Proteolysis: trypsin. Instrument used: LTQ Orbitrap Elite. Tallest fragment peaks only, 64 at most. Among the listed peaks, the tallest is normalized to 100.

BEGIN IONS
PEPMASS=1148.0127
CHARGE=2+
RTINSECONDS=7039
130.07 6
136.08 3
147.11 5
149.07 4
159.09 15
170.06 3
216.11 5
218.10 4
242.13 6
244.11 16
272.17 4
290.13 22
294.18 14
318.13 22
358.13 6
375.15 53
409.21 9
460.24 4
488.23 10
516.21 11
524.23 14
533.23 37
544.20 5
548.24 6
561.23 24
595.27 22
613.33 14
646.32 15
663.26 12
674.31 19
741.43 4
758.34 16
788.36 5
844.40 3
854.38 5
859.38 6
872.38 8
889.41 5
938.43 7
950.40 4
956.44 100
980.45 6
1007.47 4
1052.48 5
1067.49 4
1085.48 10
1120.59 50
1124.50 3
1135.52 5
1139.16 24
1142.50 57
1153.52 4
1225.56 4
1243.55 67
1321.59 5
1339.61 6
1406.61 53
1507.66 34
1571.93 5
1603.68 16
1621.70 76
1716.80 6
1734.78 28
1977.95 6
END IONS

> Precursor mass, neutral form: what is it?
It is 2294.011 Da, since (m/z − 1.00728) × 2 gives that value.

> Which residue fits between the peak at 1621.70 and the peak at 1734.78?
Spacing 113.08 -> leucine or isoleucine (L/I), residue mass 113.08.

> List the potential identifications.
WMGWINTYTGEPTYADDFK
Assignment confidence: highly likely, 90%

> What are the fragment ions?
147.11 = y1, 294.18 = y2, 409.21 = y3, 524.23 = y4, 595.27 = y5, 758.34 = y6, 859.38 = y7, 956.44 = y8, 1085.48 = y9, 1142.50 = y10, 1243.55 = y11, 1406.61 = y12, 1507.66 = y13, 1621.70 = y14, 1734.78 = y15, 318.13 = b2, 375.15 = b3, 561.23 = b4, 674.31 = b5, 788.36 = b6, 889.41 = b7, 1153.52 = b9, 938.43 = y8-H2O, 1603.68 = y14-H2O, 980.45 = y17-H2O(2+), 872.38 = b7-NH3, 1135.52 = b9-H2O, 290.13 = a2, 533.23 = a4, 244.11 = internal GW, 488.23 = internal MGWI, 548.24 = internal PTYAD, 663.26 = internal PTYADD, 136.08 = immonium Y, 159.09 = immonium W

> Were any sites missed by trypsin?
None were missed.

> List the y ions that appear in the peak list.
y1, y2, y3, y4, y5, y6, y7, y8, y9, y10, y11, y12, y13, y14 and y15.